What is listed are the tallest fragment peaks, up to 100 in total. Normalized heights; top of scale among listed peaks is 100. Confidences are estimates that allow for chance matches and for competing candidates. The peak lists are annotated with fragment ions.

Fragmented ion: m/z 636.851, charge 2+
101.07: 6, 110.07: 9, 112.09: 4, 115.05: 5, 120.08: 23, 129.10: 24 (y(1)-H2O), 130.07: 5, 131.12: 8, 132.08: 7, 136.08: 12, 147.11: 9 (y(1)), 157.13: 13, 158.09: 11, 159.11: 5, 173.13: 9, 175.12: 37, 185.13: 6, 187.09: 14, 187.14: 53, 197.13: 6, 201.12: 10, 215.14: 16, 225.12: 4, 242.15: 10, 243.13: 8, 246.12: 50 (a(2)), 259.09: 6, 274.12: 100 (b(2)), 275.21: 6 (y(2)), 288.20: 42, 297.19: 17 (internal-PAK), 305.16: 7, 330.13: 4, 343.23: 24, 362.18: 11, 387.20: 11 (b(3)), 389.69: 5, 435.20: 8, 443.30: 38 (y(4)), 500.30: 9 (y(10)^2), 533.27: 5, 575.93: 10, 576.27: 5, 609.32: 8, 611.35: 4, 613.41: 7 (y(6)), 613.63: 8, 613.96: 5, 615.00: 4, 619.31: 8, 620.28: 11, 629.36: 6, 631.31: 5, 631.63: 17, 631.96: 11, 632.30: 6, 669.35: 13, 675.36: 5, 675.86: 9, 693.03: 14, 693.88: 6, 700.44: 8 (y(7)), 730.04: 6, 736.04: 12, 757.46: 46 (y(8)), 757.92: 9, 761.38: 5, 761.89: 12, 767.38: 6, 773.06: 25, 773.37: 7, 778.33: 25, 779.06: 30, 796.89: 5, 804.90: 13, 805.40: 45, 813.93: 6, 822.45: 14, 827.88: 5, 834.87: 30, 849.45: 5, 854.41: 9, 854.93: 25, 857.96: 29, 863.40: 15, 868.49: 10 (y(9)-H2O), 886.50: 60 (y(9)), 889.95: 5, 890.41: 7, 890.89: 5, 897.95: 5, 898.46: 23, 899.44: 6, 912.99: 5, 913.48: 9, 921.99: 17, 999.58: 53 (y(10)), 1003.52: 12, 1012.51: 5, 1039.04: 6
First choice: SWIEGSGLPAKK
How sure: 99%
Modified residues: none
Calculated monoisotopic mass: 1271.6874 Da
Cleavages seen: 8 of 11
Protein's organism: Akkermansia muciniphila
Measured neutral mass: 1271.687 Da

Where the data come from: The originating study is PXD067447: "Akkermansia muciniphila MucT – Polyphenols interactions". Origin (species): Akkermansia muciniphila ATCC BAA-835. Conditions of this sample: strain: MucT (ATCC BAA-835); material: cells; medium: basal medium; treatment: vehicle control; time: 21 h. Digestion: trypsin. For these measurements the instrument was Orbitrap Exploris 480 and fragmentation was done by HCD.